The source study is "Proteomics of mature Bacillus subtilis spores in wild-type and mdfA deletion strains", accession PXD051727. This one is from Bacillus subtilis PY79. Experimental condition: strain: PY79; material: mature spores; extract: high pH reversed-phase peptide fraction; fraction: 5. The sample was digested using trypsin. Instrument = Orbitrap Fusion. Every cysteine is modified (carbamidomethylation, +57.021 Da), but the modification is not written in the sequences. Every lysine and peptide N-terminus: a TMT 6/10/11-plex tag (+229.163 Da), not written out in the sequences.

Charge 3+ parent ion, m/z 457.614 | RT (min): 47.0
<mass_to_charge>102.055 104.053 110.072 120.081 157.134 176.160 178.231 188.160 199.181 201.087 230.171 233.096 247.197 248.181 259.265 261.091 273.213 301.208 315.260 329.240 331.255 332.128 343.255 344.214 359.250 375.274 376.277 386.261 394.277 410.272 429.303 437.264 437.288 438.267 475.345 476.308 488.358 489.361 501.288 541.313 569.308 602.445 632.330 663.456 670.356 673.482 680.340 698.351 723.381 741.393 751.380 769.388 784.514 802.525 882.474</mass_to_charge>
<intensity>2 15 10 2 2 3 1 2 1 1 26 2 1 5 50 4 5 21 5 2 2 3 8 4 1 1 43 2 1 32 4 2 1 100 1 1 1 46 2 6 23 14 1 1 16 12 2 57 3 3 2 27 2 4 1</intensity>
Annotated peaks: 102.055 = imm. E | 104.053 = imm. M | 110.072 = imm. H | 201.087 = EA internal | 230.171 = cleaved tag | 233.096 = ME-CO internal | 261.091 = ME internal | 273.213 = a1 | 301.208 = b1 | 332.128 = MEA internal | 359.250 = y1-NH3 | 376.277 = y1 | 410.272 = a2 | 438.267 = b2 | 489.361 = y2 | 541.313 = a3 | 569.308 = b3 | 602.445 = y3 | 670.356 = a4 | 673.482 = y4 | 680.340 = b4-H2O | 698.351 = b4 | 741.393 = a5 | 751.380 = b5-H2O | 769.388 = b5 | 784.514 = y5-H2O | 802.525 = y5 | 882.474 = b6
Hits:
- AHMEALLK (firm)
Modifications: only the fixed ones | Monoisotopic mass: 1369.8157 Da | Explained intensity: 81% | Cleavages seen: 7 of 7 | From protein: Putative acetyltransferase YjbC (yjbC, O31601) | Protein's organism: Bacillus subtilis | Neutral mass: 1369.820 Da